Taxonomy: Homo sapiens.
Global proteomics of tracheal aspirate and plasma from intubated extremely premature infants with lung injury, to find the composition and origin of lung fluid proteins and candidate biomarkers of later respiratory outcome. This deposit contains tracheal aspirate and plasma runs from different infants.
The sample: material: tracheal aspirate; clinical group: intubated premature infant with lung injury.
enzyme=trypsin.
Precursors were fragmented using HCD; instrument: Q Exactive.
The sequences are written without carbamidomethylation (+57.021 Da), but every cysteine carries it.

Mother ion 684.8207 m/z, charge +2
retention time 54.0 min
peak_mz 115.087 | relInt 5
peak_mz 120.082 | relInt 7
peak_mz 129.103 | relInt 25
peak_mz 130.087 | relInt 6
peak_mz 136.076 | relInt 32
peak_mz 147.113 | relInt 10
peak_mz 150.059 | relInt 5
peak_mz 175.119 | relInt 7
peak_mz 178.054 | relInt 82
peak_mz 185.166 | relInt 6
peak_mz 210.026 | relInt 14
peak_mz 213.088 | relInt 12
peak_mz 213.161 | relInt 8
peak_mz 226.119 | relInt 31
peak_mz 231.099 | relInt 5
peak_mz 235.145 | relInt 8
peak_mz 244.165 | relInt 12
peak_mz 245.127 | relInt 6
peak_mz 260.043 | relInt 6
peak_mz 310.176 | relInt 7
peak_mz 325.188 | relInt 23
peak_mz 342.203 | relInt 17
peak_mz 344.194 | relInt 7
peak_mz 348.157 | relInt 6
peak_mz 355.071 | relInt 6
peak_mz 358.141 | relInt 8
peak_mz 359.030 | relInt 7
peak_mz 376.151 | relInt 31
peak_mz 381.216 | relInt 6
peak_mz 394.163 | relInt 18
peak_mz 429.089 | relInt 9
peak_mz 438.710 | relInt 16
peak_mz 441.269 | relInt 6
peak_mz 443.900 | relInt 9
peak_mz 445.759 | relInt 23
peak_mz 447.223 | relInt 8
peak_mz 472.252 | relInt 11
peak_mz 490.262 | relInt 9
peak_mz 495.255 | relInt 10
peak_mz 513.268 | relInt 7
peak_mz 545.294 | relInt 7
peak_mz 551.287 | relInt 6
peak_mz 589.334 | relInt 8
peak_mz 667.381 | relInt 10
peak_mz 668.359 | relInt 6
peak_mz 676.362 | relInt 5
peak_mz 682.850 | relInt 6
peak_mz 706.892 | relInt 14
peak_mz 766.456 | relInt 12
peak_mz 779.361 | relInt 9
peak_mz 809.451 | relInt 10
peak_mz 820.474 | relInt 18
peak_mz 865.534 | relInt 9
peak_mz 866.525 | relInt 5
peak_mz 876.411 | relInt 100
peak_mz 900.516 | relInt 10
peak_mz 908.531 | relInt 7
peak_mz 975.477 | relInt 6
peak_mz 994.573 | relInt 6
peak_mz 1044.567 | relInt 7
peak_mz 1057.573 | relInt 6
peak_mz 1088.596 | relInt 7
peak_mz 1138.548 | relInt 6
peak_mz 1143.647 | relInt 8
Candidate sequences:
1. ETYVPPAFSDDK	fairly confident
Calculated monoisotopic mass: 1367.6245 Da
Intensity explained: 35%
Bonds covered: 5 of 11
Protein match: Alpha-fetoprotein (AFP, P02771)
Observed mass: 1367.627 Da
Peptide ends: one end was not made by the enzyme
Identified fragments: 120.082: Imm-F; 129.103: y1-18; 130.087: y1-17; 136.076: Imm-Y; 147.113: y1; 213.088: b2-18; 231.099: b2; 376.151: b3-18; 394.163: b3; 438.710: y8^2+; 779.361: y7; 876.411: y8; 975.477: y9; 1138.548: y10